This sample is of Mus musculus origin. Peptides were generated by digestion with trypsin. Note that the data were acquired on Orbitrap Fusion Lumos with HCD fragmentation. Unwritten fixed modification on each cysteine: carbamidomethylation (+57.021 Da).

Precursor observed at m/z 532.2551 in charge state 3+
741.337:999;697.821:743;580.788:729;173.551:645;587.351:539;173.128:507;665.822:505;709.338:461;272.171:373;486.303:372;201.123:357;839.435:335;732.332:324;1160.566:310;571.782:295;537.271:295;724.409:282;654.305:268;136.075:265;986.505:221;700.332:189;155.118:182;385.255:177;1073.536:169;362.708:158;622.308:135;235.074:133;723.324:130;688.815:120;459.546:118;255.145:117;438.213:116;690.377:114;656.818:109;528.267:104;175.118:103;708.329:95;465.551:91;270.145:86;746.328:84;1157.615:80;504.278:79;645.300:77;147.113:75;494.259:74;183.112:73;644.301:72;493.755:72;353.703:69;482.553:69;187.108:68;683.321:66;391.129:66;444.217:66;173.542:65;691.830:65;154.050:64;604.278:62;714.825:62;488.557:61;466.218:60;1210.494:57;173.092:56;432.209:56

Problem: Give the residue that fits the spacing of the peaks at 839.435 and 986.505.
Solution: The distance between the peaks is 147.070, which fits the residue mass of phenylalanine (F), 147.068.

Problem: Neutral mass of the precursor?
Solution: The expression (m/z − 1.00728) × 3 evaluates to 1593.743 Da.

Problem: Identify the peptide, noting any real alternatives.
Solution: LSSM(ox)SSFDHTTLPR
ID confidence: almost certain
Runners-up: n/a

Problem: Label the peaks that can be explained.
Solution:
| m/z | ion |
|---|---|
| 175.118 | y1 |
| 272.171 | y2 |
| 385.255 | y3 |
| 486.303 | y4 |
| 587.351 | y5 |
| 724.409 | y6 |
| 362.708 | y6++ |
| 839.435 | y7 |
| 986.505 | y8 |
| 493.755 | y8++ |
| 1073.536 | y9 |
| 537.271 | y9++ |
| 1160.566 | y10 |
| 580.788 | y10++ |
| 654.305 | y11++ |
| 697.821 | y12++ |
| 465.551 | y12+++ |
| 741.337 | y13++ |
| 201.123 | b2 |
| 1210.494 | b11 |
| 255.145 | y2-NH3 |
| 353.703 | y6-H2O++ |
| 528.267 | y9-H2O++ |
| 571.782 | y10-H2O++ |
| 622.308 | y11-CH4SO++ |
| 645.300 | y11-H2O++ |
| 665.822 | y12-CH4SO++ |
| 688.815 | y12-H2O++ |
| 709.338 | y13-CH4SO++ |
| 732.332 | y13-H2O++ |
| 183.112 | b2-H2O |
| 270.145 | b3-H2O |
| 173.128 | a2 |
| 235.074 | SM(ox) internal |
| 494.259 | y8++ isotope |